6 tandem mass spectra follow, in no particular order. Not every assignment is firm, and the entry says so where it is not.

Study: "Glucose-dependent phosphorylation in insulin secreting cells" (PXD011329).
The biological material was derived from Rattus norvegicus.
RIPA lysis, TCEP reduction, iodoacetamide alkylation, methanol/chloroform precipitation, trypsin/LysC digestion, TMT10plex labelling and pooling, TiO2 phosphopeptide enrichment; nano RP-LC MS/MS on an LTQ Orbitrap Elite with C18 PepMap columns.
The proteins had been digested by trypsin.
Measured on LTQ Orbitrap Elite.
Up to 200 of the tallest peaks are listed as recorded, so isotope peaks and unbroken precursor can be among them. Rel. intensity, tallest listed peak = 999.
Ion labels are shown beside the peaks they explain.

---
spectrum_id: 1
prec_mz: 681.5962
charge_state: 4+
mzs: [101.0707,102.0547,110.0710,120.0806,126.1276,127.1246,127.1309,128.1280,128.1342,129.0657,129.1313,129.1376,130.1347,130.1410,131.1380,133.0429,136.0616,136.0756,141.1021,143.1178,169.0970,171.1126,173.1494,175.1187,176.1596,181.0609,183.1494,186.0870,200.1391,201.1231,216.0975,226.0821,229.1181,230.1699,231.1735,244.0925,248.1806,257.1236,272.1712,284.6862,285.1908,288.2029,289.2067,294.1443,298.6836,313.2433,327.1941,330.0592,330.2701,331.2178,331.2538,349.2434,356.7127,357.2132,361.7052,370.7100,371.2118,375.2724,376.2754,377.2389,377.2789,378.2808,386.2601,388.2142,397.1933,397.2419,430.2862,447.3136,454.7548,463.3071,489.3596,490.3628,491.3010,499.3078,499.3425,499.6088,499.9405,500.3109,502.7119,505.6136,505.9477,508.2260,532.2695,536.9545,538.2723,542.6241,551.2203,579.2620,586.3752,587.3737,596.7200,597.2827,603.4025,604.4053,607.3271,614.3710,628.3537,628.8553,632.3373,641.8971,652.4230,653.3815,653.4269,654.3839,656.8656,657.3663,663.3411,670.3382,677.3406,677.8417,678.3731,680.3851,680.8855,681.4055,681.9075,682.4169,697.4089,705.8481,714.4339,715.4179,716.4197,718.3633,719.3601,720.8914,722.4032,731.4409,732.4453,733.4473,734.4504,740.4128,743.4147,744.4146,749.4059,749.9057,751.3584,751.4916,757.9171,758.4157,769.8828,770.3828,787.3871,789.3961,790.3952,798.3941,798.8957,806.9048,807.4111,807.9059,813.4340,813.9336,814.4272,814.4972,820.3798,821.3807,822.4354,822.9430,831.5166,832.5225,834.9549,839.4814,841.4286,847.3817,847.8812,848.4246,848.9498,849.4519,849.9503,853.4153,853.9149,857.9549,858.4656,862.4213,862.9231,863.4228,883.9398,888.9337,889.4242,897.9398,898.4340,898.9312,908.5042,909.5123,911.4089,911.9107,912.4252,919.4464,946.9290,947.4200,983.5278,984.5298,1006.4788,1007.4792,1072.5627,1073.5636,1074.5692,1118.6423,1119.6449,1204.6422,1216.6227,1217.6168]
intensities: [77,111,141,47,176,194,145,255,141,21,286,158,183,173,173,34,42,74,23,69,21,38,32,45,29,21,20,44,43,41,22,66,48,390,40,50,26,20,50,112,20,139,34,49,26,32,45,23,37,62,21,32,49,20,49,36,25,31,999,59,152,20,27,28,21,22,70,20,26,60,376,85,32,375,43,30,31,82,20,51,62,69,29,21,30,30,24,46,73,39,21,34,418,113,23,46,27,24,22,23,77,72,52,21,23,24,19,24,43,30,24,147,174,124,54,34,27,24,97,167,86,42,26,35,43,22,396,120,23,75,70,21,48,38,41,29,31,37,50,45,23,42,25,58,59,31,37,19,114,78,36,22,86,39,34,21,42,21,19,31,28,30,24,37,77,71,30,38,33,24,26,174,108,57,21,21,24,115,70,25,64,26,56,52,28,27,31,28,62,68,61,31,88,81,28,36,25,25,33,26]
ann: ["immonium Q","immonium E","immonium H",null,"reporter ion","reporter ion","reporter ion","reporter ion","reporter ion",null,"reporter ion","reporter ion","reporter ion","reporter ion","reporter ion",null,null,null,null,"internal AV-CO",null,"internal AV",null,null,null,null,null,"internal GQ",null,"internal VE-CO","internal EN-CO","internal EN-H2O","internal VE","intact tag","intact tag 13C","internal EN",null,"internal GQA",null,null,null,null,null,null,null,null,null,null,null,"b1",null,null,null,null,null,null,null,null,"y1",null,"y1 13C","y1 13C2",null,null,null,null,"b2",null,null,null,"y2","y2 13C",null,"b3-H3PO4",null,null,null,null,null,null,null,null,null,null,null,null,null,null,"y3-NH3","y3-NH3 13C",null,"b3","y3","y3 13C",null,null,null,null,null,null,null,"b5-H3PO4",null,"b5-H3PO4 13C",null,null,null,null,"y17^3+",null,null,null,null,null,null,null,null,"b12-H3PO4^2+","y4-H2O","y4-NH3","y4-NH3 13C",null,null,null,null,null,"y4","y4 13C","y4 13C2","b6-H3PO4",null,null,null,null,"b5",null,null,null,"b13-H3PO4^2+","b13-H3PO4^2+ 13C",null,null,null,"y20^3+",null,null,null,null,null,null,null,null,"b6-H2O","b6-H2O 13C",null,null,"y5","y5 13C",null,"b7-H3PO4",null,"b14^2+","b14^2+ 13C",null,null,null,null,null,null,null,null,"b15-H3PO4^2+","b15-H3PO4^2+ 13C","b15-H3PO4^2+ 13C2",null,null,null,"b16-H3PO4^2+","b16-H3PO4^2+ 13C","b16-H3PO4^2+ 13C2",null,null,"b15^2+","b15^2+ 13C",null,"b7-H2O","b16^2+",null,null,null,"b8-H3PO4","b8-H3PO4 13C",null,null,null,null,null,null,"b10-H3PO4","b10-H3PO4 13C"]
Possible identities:
1) [TMT6plex]-TVS[Phospho]PGSVS[Phospho]PIHGQGQAVENLK[TMT6plex], probability 99%
Modified residues: a TMT 6/10/11-plex tag on the N-terminus, phosphorylation on S3, phosphorylation on S8 and a TMT 6/10/11-plex tag on K21; Mass error: +2.2 ppm; Cleavages seen: 12 of 20; Observed mass: 2722.356 Da; Residues whose order the peaks leave open: S6-G14

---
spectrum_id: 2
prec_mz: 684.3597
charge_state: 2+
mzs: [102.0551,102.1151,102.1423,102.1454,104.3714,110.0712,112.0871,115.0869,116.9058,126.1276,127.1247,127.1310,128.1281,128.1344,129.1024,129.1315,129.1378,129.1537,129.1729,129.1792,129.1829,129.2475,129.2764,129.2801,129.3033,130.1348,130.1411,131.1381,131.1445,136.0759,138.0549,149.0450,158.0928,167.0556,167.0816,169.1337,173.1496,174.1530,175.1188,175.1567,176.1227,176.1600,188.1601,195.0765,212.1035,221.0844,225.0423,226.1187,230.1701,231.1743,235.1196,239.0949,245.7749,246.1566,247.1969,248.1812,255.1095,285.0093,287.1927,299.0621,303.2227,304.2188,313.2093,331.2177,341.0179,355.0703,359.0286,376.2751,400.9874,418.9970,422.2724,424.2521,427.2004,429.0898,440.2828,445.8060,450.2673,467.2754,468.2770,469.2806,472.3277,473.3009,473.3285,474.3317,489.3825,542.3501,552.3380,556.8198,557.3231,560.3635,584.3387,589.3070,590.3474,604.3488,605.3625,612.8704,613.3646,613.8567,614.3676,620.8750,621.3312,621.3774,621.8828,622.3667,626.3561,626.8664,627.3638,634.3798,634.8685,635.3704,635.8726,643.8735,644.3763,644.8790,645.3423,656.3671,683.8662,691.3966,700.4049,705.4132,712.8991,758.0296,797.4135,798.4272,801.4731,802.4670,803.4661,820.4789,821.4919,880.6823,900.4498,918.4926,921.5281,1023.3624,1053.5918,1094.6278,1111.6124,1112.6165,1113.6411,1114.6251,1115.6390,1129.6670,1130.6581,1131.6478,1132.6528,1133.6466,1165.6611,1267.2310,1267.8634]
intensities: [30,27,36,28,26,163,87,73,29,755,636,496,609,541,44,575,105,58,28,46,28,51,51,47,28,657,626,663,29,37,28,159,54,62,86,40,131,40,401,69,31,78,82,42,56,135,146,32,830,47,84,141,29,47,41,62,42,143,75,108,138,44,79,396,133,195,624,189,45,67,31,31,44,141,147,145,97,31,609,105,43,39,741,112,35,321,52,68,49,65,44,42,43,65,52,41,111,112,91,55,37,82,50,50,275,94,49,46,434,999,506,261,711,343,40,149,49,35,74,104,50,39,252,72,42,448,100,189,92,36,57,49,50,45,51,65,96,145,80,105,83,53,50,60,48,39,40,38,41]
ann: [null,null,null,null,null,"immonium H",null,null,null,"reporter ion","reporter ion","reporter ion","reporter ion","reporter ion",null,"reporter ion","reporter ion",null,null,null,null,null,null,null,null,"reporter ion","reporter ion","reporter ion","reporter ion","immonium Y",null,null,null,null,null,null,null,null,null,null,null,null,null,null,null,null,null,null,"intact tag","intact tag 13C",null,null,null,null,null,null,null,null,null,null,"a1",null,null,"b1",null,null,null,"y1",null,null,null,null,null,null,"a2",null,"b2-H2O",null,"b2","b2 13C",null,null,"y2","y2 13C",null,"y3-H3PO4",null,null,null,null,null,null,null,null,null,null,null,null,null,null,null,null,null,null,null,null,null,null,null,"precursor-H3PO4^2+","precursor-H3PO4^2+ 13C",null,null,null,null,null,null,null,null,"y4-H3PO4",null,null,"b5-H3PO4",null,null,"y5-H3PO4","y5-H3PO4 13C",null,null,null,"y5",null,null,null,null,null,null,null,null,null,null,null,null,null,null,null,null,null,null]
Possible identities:
1) [TMT6plex]-THPYS[Phospho]PK[TMT6plex], probability 99%
Modified residues: a TMT 6/10/11-plex tag on the N-terminus, phosphorylation on S5 and a TMT 6/10/11-plex tag on K7; Mass error: -0.3 ppm; Cleavages seen: 4 of 6; Observed mass: 1366.705 Da; Residues whose order the peaks leave open: P3-S5

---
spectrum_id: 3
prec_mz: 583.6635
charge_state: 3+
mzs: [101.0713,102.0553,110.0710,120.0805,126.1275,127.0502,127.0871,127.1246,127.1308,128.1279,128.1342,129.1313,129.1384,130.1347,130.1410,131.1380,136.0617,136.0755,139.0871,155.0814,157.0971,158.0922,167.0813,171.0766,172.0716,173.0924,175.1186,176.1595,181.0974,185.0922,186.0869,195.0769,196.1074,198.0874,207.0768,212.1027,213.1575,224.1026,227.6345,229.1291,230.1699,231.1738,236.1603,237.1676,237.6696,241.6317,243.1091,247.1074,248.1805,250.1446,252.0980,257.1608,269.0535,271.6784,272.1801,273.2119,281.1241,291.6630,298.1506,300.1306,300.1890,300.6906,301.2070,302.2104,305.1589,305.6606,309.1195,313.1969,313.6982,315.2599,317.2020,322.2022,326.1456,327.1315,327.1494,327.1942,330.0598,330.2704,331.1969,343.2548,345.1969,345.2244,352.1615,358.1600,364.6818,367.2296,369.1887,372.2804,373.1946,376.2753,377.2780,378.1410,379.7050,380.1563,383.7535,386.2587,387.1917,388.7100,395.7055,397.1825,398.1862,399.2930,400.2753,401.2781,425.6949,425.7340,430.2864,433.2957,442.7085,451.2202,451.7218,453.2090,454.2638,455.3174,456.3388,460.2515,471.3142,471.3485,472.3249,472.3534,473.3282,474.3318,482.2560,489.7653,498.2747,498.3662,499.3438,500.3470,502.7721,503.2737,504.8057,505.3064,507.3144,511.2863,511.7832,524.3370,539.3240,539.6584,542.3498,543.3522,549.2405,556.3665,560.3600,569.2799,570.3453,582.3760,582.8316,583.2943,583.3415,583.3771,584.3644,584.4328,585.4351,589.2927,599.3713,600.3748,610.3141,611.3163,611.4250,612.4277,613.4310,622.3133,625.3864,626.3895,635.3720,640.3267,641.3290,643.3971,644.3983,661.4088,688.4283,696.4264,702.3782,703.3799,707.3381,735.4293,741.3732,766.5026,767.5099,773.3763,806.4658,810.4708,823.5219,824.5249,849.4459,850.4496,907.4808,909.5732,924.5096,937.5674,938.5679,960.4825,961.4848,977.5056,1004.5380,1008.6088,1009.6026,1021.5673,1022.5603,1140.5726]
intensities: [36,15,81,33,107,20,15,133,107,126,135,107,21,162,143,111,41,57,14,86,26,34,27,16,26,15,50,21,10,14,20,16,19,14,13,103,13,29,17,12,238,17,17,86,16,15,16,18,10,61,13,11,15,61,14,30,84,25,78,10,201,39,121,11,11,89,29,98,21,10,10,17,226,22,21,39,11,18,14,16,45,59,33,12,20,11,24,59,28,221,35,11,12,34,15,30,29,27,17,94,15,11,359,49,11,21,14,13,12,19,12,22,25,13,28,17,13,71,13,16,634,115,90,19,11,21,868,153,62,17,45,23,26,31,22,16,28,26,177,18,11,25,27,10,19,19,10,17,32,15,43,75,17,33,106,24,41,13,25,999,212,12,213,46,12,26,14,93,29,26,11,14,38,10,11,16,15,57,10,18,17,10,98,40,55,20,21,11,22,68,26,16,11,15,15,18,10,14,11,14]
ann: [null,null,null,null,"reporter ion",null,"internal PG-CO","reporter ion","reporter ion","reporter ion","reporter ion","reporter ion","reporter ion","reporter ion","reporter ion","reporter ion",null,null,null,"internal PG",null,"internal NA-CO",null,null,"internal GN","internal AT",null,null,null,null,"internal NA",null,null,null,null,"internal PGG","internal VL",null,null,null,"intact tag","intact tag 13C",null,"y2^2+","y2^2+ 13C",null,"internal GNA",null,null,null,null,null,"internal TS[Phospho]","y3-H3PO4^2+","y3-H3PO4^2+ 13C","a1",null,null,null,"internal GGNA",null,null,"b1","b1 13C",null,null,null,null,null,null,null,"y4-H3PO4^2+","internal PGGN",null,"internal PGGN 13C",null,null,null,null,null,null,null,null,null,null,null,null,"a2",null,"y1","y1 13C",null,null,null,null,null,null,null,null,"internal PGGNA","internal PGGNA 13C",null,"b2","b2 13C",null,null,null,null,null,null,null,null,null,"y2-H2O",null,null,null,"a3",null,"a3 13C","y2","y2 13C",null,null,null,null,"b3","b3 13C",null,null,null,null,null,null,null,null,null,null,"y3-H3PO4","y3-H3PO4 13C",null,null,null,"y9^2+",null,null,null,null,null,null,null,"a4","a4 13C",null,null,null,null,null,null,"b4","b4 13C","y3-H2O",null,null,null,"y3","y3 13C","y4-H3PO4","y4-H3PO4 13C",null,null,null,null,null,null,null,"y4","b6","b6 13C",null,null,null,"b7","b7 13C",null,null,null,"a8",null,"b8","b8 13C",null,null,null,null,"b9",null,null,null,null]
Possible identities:
1) [TMT6plex]-AVVLPGGNATS[Phospho]PK[TMT6plex], probability 99%
Modified residues: a TMT 6/10/11-plex tag on the N-terminus, phosphorylation on S11 and a TMT 6/10/11-plex tag on K13; Mass error: +2.7 ppm; Cleavages seen: 11 of 12; Observed mass: 1747.969 Da; Residues whose order the peaks leave open: P5-G6

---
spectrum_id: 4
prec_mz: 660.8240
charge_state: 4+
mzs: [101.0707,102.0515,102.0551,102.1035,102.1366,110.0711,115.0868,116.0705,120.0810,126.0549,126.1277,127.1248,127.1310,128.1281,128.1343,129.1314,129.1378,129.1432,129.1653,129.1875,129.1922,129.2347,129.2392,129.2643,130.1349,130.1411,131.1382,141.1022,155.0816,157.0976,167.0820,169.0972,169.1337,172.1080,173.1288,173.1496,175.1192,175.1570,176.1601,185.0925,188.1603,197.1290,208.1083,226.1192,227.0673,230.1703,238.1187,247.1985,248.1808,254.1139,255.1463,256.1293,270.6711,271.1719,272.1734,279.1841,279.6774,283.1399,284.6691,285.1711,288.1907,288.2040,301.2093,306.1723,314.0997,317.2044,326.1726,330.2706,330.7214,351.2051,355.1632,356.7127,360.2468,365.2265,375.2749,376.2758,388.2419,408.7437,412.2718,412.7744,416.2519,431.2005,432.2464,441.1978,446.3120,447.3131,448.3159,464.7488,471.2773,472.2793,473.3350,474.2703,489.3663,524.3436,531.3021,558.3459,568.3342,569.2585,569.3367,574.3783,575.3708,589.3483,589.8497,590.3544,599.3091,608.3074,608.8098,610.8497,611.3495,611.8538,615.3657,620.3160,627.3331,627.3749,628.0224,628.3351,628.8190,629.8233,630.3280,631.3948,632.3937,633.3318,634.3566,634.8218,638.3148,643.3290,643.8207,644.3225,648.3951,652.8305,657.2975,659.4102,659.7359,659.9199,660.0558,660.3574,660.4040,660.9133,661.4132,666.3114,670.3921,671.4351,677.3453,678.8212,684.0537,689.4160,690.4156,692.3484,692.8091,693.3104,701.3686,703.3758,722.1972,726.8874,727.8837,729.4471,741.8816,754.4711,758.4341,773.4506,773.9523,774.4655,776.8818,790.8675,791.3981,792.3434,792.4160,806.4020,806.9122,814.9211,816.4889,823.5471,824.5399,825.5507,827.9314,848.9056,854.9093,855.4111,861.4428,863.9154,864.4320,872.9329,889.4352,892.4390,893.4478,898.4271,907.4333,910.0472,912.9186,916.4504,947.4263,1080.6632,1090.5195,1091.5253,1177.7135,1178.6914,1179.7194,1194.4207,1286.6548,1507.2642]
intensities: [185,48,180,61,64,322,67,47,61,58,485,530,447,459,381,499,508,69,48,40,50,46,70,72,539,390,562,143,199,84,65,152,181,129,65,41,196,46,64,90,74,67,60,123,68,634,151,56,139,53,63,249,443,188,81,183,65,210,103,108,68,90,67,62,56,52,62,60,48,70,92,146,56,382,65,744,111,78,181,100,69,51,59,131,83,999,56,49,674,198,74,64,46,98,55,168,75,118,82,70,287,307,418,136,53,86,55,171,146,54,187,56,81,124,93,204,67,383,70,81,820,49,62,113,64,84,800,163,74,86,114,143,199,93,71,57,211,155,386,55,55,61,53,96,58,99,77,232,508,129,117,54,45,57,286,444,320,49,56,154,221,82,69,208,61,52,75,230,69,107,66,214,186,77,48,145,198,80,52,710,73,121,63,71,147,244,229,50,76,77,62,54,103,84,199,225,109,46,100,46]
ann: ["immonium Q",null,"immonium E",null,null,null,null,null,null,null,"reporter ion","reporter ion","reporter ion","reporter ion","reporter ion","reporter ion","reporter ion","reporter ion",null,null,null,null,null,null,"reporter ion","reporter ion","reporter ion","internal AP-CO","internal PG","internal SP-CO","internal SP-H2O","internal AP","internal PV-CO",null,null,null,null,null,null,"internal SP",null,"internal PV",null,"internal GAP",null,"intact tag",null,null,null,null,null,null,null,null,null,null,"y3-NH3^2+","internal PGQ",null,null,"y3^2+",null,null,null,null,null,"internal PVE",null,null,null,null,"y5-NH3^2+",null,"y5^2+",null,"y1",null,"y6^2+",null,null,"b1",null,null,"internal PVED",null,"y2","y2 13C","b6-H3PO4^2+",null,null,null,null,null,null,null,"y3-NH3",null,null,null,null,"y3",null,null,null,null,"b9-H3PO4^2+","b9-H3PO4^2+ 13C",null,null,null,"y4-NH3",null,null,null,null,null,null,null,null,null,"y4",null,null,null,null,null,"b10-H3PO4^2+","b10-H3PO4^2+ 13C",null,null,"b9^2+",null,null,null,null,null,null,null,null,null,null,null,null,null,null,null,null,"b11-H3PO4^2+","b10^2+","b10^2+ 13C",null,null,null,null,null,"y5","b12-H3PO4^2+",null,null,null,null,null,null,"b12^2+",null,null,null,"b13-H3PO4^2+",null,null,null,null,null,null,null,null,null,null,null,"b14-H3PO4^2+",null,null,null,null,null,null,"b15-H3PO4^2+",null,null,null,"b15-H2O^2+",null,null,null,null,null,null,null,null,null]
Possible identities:
1) [TMT6plex]-WAS[Phospho]SREETGAPVEDSPGQAK[TMT6plex], probability 50%
2) [TMT6plex]-WASS[Phospho]REETGAPVEDSPGQAK[TMT6plex], probability 30%
3) [TMT6plex]-WASSREET[Phospho]GAPVEDSPGQAK[TMT6plex], probability 15%
Observed mass: 2639.267 Da

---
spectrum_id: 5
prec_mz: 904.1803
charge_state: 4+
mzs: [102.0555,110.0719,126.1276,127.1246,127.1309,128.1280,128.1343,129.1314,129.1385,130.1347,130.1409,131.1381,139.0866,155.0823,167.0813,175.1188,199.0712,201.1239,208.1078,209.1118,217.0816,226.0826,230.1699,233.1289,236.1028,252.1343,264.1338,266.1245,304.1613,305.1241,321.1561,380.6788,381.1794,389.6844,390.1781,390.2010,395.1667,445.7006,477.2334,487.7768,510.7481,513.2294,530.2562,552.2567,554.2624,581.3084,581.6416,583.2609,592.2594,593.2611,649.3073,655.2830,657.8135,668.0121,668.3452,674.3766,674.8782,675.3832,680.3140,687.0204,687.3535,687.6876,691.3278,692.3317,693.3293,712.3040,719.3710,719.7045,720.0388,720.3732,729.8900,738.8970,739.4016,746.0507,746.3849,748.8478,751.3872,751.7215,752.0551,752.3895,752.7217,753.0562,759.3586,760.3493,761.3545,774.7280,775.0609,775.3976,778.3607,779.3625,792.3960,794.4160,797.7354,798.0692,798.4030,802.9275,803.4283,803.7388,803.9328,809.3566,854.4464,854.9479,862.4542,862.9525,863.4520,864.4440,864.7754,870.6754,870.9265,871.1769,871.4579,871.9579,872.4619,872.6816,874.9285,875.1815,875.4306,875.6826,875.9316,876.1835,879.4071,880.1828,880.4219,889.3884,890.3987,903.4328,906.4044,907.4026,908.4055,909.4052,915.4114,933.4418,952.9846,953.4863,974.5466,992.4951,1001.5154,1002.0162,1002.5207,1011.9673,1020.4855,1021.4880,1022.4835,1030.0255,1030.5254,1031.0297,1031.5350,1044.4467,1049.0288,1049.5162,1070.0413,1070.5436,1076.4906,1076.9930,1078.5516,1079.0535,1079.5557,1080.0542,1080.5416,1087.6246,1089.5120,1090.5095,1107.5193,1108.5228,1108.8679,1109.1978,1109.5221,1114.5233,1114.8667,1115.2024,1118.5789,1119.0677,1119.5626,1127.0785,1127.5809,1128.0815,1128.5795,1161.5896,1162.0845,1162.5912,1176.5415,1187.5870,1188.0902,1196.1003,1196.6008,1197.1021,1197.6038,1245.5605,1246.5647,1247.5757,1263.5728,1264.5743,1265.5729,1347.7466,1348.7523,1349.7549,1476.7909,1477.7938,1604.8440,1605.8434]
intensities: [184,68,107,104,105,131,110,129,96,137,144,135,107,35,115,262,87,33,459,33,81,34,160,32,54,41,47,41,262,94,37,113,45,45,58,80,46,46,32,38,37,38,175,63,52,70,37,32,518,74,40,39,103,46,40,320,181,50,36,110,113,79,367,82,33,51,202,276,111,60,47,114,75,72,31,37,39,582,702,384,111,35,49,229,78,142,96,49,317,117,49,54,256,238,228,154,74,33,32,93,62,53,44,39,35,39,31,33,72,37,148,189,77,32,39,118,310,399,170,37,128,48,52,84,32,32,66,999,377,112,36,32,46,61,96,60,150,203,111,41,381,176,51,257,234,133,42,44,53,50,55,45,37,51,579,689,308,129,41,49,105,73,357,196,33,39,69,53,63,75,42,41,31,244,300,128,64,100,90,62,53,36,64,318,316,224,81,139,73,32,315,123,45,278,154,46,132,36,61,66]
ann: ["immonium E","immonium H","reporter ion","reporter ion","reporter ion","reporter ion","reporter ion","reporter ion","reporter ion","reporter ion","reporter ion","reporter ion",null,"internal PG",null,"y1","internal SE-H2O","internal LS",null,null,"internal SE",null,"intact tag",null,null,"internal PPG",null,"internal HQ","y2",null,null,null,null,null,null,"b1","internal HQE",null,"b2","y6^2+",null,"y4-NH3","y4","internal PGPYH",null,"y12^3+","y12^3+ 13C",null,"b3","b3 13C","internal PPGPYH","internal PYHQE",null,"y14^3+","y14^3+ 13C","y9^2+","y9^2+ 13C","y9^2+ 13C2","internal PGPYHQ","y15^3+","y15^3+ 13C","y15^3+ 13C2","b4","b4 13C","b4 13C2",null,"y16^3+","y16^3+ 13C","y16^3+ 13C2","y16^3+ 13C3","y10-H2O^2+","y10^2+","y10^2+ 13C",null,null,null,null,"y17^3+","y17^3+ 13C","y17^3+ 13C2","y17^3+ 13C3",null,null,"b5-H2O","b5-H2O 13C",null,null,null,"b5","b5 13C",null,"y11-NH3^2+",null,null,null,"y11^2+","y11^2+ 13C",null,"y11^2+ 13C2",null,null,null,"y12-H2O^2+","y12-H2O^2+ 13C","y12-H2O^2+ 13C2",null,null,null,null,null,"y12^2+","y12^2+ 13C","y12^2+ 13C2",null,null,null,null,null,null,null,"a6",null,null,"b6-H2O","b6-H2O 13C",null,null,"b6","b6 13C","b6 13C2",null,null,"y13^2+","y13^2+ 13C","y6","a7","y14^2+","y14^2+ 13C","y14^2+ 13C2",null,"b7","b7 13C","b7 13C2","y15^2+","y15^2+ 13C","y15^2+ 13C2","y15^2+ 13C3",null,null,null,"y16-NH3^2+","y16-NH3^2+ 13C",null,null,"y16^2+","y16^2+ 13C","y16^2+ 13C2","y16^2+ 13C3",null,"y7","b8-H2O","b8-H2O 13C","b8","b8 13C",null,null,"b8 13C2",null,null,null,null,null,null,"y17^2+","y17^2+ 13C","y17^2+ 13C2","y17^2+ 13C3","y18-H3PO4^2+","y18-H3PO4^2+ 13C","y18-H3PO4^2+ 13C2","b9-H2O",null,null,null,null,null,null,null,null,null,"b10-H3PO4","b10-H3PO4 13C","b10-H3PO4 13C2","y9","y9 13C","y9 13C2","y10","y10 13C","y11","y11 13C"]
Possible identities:
1) [TMT6plex]-C[Carbamidomethyl]SDVSELSSS[Phospho]PPGPYHQEPYISK[TMT6plex]PEER, probability 95%
Modified residues: a TMT 6/10/11-plex tag on the N-terminus, carbamidomethylation on C1, phosphorylation on S10 and a TMT 6/10/11-plex tag on K23; Mass error: +2.0 ppm; Cleavages seen: 22 of 26; Observed mass: 3612.692 Da; Residues whose order the peaks leave open: S9-S10, P19-Y20, S22-K23, P24-E25

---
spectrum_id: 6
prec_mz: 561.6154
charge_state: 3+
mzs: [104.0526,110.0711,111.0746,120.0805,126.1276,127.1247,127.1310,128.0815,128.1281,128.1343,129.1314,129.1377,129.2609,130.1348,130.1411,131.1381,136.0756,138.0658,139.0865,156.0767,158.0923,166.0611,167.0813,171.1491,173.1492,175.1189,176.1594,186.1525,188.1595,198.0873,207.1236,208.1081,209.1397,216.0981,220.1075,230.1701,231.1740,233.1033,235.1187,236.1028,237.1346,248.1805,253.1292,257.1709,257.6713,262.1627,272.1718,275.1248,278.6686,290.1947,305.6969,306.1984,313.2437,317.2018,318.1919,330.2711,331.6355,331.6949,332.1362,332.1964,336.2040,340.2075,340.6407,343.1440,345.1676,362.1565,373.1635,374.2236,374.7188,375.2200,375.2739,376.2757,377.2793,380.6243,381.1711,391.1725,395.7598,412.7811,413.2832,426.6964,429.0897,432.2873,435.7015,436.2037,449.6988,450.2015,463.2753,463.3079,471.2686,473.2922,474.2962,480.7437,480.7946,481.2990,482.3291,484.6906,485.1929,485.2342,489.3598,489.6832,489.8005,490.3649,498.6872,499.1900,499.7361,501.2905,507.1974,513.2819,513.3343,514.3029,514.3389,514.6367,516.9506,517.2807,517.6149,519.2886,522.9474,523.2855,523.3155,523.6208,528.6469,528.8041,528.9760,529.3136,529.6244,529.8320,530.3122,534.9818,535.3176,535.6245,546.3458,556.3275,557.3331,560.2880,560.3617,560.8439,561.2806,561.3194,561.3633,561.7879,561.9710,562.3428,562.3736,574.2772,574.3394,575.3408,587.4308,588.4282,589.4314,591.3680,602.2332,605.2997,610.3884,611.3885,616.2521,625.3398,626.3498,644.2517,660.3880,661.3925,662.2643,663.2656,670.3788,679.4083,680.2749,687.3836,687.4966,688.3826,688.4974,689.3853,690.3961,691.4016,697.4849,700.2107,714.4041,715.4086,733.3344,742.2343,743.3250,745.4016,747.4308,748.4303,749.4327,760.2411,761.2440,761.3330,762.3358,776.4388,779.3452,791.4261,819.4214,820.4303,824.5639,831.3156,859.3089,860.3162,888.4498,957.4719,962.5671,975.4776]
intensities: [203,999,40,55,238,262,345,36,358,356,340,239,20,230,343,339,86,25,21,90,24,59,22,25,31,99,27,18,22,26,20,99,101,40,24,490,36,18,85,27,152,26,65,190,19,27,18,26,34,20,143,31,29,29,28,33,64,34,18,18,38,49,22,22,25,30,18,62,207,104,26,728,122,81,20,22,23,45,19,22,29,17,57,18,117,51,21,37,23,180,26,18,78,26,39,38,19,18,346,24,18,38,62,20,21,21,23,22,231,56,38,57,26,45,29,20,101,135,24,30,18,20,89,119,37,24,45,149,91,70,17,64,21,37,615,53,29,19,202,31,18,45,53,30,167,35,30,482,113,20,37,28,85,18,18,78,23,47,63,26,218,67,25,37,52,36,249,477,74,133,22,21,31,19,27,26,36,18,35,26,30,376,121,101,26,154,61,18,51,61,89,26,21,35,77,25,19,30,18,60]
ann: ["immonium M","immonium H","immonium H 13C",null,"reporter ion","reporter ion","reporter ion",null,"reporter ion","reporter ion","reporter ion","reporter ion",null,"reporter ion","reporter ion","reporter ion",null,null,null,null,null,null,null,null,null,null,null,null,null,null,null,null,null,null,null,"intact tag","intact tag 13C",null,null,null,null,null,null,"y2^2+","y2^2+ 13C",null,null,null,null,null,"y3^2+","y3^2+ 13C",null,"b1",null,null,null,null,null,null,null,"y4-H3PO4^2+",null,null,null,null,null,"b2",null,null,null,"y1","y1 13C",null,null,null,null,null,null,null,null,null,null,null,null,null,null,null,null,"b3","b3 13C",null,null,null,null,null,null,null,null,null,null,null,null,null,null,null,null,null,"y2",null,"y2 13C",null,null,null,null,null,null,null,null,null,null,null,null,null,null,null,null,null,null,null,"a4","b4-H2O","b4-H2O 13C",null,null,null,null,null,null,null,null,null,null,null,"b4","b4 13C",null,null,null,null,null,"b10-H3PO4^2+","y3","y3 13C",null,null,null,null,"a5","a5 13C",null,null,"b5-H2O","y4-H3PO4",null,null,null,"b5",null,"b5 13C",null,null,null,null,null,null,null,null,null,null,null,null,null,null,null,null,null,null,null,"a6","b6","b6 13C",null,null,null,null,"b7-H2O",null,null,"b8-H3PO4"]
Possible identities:
1) [TMT6plex]-SGVTNMSS[Phospho]PHK[TMT6plex], probability 95%
Modified residues: a TMT 6/10/11-plex tag on the N-terminus, phosphorylation on S8 and a TMT 6/10/11-plex tag on K11; Mass error: -1.2 ppm; Cleavages seen: 9 of 10; Observed mass: 1681.824 Da; Residues whose order the peaks leave open: S7-S8